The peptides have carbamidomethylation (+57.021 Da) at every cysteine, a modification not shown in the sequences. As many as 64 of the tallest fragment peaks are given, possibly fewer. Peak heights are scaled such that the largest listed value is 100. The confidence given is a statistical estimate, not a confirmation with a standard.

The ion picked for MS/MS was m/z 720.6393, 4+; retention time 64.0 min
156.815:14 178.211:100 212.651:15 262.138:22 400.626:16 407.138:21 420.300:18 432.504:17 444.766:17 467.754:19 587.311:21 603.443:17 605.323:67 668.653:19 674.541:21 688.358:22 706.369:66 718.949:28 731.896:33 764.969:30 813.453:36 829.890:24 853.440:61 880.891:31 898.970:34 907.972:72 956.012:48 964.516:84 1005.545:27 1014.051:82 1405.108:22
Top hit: EHNLRGVDLDLPRDALIVFTGLSGSGK
How sure: 0.60
Alternative assignments: none of these [0.40]
Precursor neutral mass: 2878.528 Da
Marked peaks: y7+ 605.323 | y8+ 706.369 | y9+ 853.440 | b16++ 907.972 | b17++ 964.516 | b18++ 1014.051 | y7-H2O+ 587.311 | y8-H2O+ 688.358 | y10-H2O++ 467.754 | b16-H2O++ 898.970 | b17-NH3++ 956.012 | b18-NH3++ 1005.545

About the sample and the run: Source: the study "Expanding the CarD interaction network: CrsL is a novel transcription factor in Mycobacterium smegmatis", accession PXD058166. The sample was prepared from Mycolicibacterium smegmatis. Sample conditions: material: cells; genotype: wild type (untagged); time: exponential phase (6 h); medium: Middlebrook 7H9 with 0.2% glycerol and 0.05% Tween 80; extract: anti-FLAG immunoprecipitation eluate. Protease: trypsin. Instrument: Orbitrap Fusion Lumos, HCD.